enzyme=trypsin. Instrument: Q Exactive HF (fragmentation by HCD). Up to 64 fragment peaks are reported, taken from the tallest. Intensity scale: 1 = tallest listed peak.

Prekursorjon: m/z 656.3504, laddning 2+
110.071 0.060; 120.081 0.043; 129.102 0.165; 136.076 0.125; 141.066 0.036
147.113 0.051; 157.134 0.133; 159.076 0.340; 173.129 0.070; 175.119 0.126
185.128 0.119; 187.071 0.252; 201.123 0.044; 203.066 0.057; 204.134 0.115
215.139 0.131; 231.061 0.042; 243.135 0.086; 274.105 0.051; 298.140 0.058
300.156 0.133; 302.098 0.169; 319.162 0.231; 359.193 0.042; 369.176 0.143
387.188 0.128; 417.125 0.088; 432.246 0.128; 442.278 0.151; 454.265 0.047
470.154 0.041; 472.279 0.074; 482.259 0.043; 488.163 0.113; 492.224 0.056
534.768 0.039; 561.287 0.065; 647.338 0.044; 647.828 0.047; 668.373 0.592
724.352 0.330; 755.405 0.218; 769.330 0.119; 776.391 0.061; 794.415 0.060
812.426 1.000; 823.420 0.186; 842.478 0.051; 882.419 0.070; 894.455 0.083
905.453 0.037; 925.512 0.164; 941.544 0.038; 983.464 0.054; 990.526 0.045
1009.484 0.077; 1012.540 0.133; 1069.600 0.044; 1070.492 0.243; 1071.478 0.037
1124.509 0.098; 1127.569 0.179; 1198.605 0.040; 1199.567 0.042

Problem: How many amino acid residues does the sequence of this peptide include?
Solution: Length: 13 residues.

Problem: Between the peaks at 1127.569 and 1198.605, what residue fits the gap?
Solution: It works out to 71.036, which fits alanine (A) (residue mass 71.037).

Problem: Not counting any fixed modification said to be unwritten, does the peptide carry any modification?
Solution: No modification to report.

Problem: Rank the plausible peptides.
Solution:
#1 LADSLGSPEPAVR (0.99)

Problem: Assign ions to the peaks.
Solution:
- a2+, 157.134
- AD-CO internal, 159.076
- SL-CO internal, 173.129
- y1+, 175.119
- b2+, 185.128
- AD internal, 187.071
- SL internal, 201.123
- DS internal, 203.066
- ADS internal, 274.105
- EPA internal, 298.140
- b3+, 300.156
- a4+, 359.193
- b4-H2O+, 369.176
- b4+, 387.188
- y4+, 442.278
- b5-H2O+, 482.259
- prec-H2O++, 647.338
- y6+, 668.373
- y7+, 755.405
- y8-H2O+, 794.415
- y8+, 812.426
- y9+, 925.512
- y10+, 1012.540
- y11+, 1127.569
- y12+, 1198.605

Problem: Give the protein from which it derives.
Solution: Calsyntenin-3 (SMAX5B_012059, A0A2U9AXH2), residues 9 to 21.

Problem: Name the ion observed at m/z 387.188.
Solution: Ion b4+ is the peak at m/z 387.188: the first 4 residues (LADS), charge 1+.

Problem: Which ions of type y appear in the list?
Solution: y1, y4, y6, y7, y8, y9, y10, y11 and y12.